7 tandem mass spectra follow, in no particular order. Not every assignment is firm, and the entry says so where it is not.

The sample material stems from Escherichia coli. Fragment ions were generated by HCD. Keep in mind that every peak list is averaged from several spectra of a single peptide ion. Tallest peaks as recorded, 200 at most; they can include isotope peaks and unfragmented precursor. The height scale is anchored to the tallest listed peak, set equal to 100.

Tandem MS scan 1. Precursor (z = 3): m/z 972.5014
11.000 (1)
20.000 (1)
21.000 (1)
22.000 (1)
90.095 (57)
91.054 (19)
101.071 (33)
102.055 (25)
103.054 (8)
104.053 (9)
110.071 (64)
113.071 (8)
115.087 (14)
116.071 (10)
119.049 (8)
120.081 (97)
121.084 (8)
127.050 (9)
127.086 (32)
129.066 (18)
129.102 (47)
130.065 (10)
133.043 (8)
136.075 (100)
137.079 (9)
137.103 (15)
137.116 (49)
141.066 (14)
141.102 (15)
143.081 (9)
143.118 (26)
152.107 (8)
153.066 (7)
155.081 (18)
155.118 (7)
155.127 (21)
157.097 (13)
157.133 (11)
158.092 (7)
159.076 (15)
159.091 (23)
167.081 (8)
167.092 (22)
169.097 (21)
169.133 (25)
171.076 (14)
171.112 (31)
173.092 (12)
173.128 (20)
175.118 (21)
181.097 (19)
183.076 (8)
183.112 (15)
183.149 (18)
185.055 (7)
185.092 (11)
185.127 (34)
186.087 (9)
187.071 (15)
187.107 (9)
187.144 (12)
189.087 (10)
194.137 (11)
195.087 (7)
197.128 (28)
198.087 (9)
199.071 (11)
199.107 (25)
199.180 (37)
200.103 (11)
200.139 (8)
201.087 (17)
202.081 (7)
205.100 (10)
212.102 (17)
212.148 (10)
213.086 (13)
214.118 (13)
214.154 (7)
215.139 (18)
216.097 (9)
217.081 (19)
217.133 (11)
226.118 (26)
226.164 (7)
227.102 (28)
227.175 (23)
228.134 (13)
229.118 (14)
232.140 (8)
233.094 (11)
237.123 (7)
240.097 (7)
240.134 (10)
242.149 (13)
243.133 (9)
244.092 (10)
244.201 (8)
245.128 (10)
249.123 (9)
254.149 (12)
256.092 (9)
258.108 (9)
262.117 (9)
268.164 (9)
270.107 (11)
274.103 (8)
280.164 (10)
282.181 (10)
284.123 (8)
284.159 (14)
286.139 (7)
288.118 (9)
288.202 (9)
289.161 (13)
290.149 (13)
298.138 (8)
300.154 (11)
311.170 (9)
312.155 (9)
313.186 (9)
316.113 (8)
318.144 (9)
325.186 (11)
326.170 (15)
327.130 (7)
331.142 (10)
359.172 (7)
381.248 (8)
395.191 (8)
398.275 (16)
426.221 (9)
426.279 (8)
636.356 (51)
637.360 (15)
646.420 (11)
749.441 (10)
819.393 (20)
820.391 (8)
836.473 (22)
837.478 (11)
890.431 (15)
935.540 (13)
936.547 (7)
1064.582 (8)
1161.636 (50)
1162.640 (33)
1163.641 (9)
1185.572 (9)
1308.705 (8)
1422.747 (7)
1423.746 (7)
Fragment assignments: 175.118 (y1 +R); 232.140 (y2 +G); 289.161 (y3 +G); 426.221 (y4 +H); 636.356 (y6 +PL); 749.441 (y7 +L); 836.473 (y8 +S); 935.540 (y9 +V); 1064.582 (y10 +E); 1161.636 (y11 +P); 1308.705 (y12 +F); 1422.747 (y13 +N); 227.175 (b2 +LI); 158.092 (y1-NH3); 205.100 (y4-NH3^2); 381.248 (b3-H2O); 199.180 (a2); 326.170 (PEV internal); 359.172 (NFP internal); 102.055 (immonium E); 110.071 (immonium H); 120.081 (immonium F); 136.075 (immonium Y); 121.084 (immonium F isotope); 137.079 (immonium Y isotope); 637.360 (y6 isotope); 837.478 (y8 isotope); 936.547 (y9 isotope); 1162.640 (y11 isotope); 1163.641 (y11 2nd isotope); 1423.746 (y13 isotope)
Match: LIK[+43.9898]YSDNGSTLSAVNFPEVSLPLHGGR
ID confidence: highly likely, 90%

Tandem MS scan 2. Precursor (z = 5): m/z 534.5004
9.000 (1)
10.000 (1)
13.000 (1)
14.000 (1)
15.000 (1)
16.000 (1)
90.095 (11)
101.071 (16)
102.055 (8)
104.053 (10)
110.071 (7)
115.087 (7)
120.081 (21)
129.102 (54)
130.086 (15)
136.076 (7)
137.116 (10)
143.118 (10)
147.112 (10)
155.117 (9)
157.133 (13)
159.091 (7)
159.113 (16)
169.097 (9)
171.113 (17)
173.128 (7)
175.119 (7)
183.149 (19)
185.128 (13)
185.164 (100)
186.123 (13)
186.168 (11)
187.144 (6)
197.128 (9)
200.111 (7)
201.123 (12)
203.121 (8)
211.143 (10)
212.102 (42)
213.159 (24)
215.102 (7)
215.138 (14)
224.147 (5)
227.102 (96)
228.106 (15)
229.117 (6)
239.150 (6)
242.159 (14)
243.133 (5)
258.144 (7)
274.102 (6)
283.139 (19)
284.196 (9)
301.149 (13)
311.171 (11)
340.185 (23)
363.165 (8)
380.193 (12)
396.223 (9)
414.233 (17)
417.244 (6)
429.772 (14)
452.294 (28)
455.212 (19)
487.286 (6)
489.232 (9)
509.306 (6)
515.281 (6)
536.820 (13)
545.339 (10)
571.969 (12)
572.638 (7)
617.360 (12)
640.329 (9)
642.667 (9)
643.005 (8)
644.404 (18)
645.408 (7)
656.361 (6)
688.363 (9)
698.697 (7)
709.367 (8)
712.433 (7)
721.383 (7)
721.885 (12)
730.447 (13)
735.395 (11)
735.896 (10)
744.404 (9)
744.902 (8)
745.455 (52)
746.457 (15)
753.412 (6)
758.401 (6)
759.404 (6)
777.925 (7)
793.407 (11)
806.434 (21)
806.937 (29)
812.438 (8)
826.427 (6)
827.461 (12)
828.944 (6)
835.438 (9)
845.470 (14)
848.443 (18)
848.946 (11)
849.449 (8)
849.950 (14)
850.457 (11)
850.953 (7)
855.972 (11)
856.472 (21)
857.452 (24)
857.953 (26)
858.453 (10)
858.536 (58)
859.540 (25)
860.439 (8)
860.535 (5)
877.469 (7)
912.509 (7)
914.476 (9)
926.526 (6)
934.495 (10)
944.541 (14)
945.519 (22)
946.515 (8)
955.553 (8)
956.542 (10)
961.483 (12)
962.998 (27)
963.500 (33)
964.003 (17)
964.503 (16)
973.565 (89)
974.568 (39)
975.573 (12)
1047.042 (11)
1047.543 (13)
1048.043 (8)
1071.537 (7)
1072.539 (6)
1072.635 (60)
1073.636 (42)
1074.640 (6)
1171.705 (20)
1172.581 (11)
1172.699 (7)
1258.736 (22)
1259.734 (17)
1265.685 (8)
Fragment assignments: 147.112 (y1 +K); 545.339 (y4 +RLE); 644.404 (y5 +V); 745.455 (y6 +T); 858.536 (y7 +L); 429.772 (y7^2); 973.565 (y8 +D); 487.286 (y8^2); 1072.635 (y9 +V); 536.820 (y9^2); 1171.705 (y10 +V); 1258.736 (y11 +S); 215.138 (b2 +LT); 129.102 (y1-H2O); 130.086 (y1-NH3); 258.144 (y2-H2O); 955.553 (y8-H2O); 956.542 (y8-NH3); 197.128 (b2-H2O); 187.144 (a2); 283.139 (NVS-H2O internal); 301.149 (NVS internal); 311.171 (PNV internal); 102.055 (immonium E); 104.053 (immonium M); 120.081 (immonium F); 645.408 (y5 isotope); 746.457 (y6 isotope); 859.540 (y7 isotope); 860.535 (y7 2nd isotope); 974.568 (y8 isotope); 975.573 (y8 2nd isotope); 1073.636 (y9 isotope); 1074.640 (y9 2nd isotope); 1172.699 (y10 isotope); 1259.734 (y11 isotope)
Match: LTGM[+15.9949]AFR[+10.0083]VPTPNVSVVDLTVRLEK
ID confidence: highly likely, 90%

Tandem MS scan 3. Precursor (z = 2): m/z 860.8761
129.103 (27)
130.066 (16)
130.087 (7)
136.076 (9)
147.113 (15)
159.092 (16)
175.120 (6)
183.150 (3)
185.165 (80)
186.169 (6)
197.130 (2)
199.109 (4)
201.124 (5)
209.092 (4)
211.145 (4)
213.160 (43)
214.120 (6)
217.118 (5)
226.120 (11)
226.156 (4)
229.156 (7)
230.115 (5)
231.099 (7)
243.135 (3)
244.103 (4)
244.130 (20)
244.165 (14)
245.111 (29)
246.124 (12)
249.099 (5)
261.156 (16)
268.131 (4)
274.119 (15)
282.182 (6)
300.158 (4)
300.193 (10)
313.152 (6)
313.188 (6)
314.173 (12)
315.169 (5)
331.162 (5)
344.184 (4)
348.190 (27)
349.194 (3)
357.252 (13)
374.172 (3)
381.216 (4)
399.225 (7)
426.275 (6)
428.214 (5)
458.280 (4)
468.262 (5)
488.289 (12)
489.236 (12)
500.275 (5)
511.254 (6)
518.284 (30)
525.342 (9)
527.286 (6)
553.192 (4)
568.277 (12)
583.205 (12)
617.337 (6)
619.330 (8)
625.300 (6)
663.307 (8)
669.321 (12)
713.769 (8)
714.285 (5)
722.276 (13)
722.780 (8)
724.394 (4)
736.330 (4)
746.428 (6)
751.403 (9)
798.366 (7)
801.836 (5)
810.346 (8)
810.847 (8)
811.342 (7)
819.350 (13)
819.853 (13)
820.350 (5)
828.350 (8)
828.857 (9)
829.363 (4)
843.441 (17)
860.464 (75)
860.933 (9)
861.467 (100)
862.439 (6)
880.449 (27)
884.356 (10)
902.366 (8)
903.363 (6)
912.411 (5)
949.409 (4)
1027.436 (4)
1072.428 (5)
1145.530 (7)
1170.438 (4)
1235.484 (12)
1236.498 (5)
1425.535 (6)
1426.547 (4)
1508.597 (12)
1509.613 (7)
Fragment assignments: 147.113 (y1 +K); 261.156 (y2 +N); 348.190 (y3 +S); 511.254 (y4 +Y); 568.277 (y5 +G); 669.321 (y6 +T); 798.366 (y7 +E); 912.411 (y8 +N); 1027.436 (y9 +D); 1235.484 (y10 +Y[+44.9851]); 1508.597 (y12 +SW); 213.160 (b2 +LV); 300.193 (b3 +S); 129.103 (y1-H2O); 130.087 (y1-NH3); 244.130 (y2-NH3); 331.162 (y3-NH3); 282.182 (b3-H2O); 468.262 (b4-H2O); 185.165 (a2); 136.076 (immonium Y); 159.092 (immonium W); 186.169 (a2 isotope); 349.194 (y3 isotope); 1236.498 (y10 isotope); 1509.613 (y12 isotope)
Match: LVSWY[+44.9851]DNETGYSNK
ID confidence: almost certain, 99%

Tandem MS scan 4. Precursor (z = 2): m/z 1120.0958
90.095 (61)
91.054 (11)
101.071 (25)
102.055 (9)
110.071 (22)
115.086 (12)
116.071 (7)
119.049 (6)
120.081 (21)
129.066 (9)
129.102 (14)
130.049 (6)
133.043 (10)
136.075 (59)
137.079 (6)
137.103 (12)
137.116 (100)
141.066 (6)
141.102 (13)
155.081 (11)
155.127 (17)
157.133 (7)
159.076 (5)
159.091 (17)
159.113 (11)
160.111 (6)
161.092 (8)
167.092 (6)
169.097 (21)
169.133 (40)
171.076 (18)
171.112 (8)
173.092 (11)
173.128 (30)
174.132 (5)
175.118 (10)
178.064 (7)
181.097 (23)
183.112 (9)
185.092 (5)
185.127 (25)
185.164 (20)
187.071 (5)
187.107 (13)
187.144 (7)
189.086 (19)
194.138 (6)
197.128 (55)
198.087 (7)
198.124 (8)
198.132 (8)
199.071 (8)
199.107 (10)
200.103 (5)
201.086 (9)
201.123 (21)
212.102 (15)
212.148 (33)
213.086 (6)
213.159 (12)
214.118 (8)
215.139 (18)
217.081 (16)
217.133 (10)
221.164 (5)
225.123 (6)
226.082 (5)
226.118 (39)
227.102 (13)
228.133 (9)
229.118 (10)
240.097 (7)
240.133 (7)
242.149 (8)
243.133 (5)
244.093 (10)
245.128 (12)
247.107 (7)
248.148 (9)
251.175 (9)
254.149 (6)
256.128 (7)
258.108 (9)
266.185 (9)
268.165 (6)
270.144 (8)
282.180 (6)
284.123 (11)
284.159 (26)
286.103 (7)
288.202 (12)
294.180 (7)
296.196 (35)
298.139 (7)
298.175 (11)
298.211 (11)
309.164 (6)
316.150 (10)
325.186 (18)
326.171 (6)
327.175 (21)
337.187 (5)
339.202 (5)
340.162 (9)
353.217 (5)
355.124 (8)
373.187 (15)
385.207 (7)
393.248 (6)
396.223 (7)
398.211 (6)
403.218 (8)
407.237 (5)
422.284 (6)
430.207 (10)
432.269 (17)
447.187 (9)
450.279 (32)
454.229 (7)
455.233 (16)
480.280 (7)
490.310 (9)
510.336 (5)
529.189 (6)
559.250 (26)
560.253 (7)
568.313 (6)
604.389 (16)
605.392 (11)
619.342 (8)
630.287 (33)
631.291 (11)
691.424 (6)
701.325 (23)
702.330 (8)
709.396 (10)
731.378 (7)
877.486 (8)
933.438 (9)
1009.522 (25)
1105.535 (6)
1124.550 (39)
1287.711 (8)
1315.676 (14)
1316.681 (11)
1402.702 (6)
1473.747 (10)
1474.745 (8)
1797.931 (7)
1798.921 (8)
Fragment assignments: 185.127 (y1 +R[+10.0083]); 298.211 (y2 +I); 1105.535 (y9); 1315.676 (y11 +PL); 1402.702 (y12 +S); 1473.747 (y13 +A); 1797.931 (y16 +PQV); 201.086 (b2 +AE); 173.092 (a2); 101.071 (immonium Q); 102.055 (immonium E); 120.081 (immonium F); 1316.681 (y11 isotope); 1474.745 (y13 isotope); 1798.921 (y16 isotope)
Match: AEKLPQVASPLTFATEEEIR[+10.0083]
ID confidence: highly likely, 90%

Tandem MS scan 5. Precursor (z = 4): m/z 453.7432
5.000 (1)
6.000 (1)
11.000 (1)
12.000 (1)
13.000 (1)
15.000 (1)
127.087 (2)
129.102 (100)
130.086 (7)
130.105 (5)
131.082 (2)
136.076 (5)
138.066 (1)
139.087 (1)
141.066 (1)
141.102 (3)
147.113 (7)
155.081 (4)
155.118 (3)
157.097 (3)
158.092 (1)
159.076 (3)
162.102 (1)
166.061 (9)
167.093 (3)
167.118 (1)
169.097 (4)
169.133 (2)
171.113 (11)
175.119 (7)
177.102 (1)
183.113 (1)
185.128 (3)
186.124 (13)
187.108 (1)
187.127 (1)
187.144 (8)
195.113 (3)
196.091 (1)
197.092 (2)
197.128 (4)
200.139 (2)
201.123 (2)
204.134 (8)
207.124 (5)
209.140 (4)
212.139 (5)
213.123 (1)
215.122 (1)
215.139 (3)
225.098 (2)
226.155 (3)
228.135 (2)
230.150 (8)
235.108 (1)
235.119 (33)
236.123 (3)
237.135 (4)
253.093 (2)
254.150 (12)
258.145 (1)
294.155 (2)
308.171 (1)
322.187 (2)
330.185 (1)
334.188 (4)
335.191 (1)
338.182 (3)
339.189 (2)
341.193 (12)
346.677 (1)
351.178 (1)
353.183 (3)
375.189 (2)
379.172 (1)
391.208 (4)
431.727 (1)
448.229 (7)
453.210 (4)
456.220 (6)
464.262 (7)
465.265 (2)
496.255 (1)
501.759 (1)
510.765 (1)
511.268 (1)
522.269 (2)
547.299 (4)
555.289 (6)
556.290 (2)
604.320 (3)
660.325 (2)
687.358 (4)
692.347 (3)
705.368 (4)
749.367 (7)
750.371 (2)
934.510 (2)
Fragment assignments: 147.113 (y1 +K); 204.134 (y2 +G); 341.193 (y3 +H); 456.220 (y4 +D); 555.289 (y5 +V); 692.347 (y6 +H); 346.677 (y6^2); 749.367 (y7 +G); 375.189 (y7^2); 230.150 (b2 +TK); 464.262 (b4 +PH); 934.510 (b9); 129.102 (y1-H2O); 130.086 (y1-NH3); 186.124 (y2-H2O); 187.108 (y2-NH3); 212.139 (b2-H2O); 213.123 (b2-NH3); 330.185 (b6-H2O^2); 258.145 (VGT internal); 294.155 (GHV internal); 334.188 (PHV internal); 351.178 (HVN internal); 448.229 (PHVN internal); 547.299 (PHVNV internal); 604.320 (PHVNVG internal); 130.105 (y1-H2O isotope); 187.127 (y2-H2O isotope); 335.191 (PHV internal isotope); 465.265 (b4 isotope); 556.290 (y5 isotope); 750.371 (y7 isotope)
Match: TKPHVNVGTI[+15.9949]GHVDHGK
ID confidence: almost certain, 99%

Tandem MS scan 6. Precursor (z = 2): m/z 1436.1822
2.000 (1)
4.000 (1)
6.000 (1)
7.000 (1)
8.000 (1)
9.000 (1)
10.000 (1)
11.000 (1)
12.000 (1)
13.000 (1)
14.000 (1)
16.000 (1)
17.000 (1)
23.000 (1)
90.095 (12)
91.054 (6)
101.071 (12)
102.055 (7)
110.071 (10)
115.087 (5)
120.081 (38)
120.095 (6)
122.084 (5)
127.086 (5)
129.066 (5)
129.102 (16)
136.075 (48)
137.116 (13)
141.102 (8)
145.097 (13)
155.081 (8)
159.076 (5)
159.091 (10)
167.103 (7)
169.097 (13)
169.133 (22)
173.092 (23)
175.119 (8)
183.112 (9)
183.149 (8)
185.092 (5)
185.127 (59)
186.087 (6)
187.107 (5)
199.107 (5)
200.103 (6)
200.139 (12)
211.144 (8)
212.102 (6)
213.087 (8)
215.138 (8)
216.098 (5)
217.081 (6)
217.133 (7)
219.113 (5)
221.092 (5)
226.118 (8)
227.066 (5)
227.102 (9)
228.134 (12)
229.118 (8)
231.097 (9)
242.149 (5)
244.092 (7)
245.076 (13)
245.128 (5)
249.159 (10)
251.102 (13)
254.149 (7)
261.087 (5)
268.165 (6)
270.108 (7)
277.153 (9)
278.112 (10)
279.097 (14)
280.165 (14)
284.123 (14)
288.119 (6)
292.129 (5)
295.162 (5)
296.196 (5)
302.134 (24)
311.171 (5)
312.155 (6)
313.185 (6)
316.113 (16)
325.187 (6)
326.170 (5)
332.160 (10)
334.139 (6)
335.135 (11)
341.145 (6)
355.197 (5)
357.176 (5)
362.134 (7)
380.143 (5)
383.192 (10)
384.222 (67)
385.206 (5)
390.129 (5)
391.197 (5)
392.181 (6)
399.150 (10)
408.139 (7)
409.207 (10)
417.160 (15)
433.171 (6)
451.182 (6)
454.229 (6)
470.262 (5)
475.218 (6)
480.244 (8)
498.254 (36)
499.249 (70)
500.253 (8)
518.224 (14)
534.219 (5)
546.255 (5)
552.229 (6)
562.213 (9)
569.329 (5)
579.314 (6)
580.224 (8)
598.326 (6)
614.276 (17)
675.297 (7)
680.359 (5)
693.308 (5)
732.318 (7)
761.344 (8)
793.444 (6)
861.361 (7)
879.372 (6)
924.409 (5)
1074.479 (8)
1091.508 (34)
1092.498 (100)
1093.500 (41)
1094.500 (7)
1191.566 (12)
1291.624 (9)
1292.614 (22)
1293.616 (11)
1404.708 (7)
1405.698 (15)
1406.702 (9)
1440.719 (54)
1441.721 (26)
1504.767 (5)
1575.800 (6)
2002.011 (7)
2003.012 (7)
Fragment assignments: 175.119 (y1 +R); 173.092 (b2 +TA); 302.134 (b3 +E); 417.160 (b4 +D); 580.224 (b5 +Y); 693.308 (b6 +L); 879.372 (b8 +GE); 155.081 (b2-H2O); 284.123 (b3-H2O); 399.150 (b4-H2O); 562.213 (b5-H2O); 675.297 (b6-H2O); 732.318 (b7-H2O); 861.361 (b8-H2O); 145.097 (a2); 552.229 (a5); 102.055 (immonium E); 120.081 (immonium F); 136.075 (immonium Y)
Match: TAEDYLGEPVTEAVITVPAYFN[+0.9840]DAQ[+0.9840]R
ID confidence: about even, 60%

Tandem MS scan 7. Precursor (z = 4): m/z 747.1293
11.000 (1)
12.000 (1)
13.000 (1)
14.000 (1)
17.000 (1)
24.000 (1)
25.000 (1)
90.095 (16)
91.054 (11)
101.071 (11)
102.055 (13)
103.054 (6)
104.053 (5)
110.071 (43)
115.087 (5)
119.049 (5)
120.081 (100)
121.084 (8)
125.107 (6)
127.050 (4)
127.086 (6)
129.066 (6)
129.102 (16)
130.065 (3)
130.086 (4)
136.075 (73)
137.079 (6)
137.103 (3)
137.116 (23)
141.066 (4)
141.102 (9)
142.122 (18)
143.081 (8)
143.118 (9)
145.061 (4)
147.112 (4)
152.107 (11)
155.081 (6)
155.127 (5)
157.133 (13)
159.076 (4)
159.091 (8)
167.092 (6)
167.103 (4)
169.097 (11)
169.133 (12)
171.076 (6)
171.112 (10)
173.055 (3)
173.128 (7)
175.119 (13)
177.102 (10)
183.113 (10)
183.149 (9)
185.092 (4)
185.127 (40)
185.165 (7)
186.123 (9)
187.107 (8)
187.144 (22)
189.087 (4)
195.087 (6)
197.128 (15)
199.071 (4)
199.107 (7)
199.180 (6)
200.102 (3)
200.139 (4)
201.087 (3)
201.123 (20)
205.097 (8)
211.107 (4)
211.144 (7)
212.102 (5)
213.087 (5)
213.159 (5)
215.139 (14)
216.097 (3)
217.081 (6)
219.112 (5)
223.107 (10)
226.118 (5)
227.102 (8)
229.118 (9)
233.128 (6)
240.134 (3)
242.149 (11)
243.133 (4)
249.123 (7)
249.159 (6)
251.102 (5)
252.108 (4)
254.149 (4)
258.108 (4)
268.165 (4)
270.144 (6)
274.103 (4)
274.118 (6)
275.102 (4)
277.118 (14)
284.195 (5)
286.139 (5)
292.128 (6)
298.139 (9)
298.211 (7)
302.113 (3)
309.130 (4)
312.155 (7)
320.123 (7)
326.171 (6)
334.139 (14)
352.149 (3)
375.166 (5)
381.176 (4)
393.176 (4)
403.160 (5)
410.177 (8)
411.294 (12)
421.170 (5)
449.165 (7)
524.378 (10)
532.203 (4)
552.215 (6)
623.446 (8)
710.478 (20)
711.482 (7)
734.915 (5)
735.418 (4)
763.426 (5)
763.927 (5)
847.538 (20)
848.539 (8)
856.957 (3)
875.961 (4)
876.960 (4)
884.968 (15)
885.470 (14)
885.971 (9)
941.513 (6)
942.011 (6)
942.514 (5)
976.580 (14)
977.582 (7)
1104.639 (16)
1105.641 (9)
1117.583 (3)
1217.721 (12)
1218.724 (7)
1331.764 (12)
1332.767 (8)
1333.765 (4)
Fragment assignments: 175.119 (y1 +R); 215.139 (b2 +LT); 197.128 (b2-H2O); 312.155 (b3-H2O); 187.144 (a2); 274.103 (TN[+0.9840]G internal); 309.130 (GHN internal); 334.139 (TSY-H2O internal); 352.149 (TSY internal); 101.071 (immonium Q); 102.055 (immonium E); 110.071 (immonium H); 120.081 (immonium F); 136.075 (immonium Y); 121.084 (immonium F isotope); 137.079 (immonium Y isotope)
Match: LTN[+0.9840]GF[+0.9840]EVTSYIGGEGHNLQEHSVILIR
ID confidence: about even, 50%
Other contenders: LTNGF[+0.9840]EVTSYIGGEGHN[+0.9840]LQEHSVILIR (less likely, 5%)
The doubt is over which residue is modified.